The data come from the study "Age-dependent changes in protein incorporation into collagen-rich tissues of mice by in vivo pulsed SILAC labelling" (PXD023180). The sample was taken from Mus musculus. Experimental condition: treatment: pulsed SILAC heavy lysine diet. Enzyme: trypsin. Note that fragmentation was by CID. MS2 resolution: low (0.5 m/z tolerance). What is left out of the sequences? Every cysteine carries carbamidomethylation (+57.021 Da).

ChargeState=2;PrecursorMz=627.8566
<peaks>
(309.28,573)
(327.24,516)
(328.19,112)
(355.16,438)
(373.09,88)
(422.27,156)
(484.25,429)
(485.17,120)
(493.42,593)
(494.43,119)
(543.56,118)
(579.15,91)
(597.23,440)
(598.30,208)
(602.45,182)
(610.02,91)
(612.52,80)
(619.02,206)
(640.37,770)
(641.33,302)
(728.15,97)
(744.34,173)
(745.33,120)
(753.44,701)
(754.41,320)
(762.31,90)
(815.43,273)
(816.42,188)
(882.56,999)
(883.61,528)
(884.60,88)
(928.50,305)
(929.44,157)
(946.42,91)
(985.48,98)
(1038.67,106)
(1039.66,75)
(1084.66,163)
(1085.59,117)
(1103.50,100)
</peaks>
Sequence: ESGVELFAIGVK(+6) (secure, 99%)
Modifications: a heavy SILAC label on K12; Error: +1.9 ppm; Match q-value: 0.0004; Protein match: Collagen alpha-1(XIV) chain (Col14a1, Q80X19); Residues: 285-296; Organism: Mus musculus; Precursor neutral mass: 1253.699 Da; Residues the ladder does not order: E1-S2, G3-V4, G10-K12
Ion assignments:
882.56  y8
640.37  y6
753.44  y7
493.42  y5
309.28  y3
883.61  y8 M+1
597.23  b6-H2O
355.16  b4-H2O
484.25  b5-H2O
754.41  y7 M+1
928.50  b9-H2O
641.33  y6 M+1
815.43  b8-H2O
598.30  b6-H2O M+1
619.02  prec-H2O++
744.34  b7-H2O
929.44  b9-H2O M+1
422.27  y4
485.17  b5-H2O M+1
494.43  y5 M+1
1038.67  y10
985.48  b10-H2O
946.42  b9
762.31  b7
373.09  b4
1039.66  y10 M+1